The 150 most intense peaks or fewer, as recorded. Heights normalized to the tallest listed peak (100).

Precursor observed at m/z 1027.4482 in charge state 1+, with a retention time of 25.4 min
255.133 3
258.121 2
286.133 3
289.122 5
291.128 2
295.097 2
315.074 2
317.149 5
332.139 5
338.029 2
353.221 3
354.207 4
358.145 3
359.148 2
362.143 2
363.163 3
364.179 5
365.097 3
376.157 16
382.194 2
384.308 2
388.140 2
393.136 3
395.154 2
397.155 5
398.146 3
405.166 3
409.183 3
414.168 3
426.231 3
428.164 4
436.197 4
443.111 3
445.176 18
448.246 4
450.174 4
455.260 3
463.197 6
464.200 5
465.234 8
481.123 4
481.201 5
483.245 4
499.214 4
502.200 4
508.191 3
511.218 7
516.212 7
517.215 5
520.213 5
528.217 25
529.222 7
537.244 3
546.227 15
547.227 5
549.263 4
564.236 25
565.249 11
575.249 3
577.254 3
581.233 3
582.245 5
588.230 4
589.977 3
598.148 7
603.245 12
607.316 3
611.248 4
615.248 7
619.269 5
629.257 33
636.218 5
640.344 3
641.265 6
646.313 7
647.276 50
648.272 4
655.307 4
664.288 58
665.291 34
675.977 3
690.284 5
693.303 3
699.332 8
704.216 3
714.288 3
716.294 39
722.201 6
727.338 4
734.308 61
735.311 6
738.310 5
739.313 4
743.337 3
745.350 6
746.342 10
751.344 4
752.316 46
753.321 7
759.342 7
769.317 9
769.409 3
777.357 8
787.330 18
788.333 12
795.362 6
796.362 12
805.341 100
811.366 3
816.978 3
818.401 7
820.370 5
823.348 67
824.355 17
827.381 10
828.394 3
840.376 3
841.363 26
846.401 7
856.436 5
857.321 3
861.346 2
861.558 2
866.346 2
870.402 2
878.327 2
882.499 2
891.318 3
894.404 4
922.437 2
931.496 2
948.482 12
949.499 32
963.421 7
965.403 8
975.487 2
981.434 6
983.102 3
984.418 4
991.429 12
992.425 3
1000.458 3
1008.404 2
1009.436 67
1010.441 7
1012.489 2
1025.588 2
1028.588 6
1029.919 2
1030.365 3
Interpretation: CIFTASEAW
Confidence: 0.95
Next best: none in contention
Modifications: none; Elemental formula: C47H66N10O14S; Monoisotopic mass: 1026.4481 Da; Error: -7.0 ppm; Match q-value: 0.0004; Source protein: Endoplasmic reticulum-Golgi intermediate compartment protein 1 (ERGIC1, Q969X5); Organism: Homo sapiens
What each peak is: y3 (405.166), y6 (664.288), y7 (811.366), b3 (364.179), b4 (465.234), b7 (752.316), b8 (823.348), y2-H2O (258.121), b7-H2O (734.308), b8-H2O (805.341), a8 (795.362), precursor-H2O (1009.436), y6 iso1 (665.291), b7-H2O iso1 (735.311), b7 iso1 (753.321), b8 iso1 (824.355), precursor-H2O iso1 (1010.441)

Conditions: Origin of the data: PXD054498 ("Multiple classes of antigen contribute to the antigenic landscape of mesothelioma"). Source organism: Homo sapiens. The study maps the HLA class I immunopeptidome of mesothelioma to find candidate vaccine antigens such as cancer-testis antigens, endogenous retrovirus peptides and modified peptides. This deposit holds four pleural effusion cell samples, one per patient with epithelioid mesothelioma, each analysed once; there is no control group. Recorded for this sample: material: pleural effusion cells; clinical group: epithelioid malignant pleural mesothelioma; extract: HLA class I peptides (W6/32 immunoprecipitation). Data were acquired on peptides that had not been treated with a protease. Run on Bruker Daltonics timsTOF series.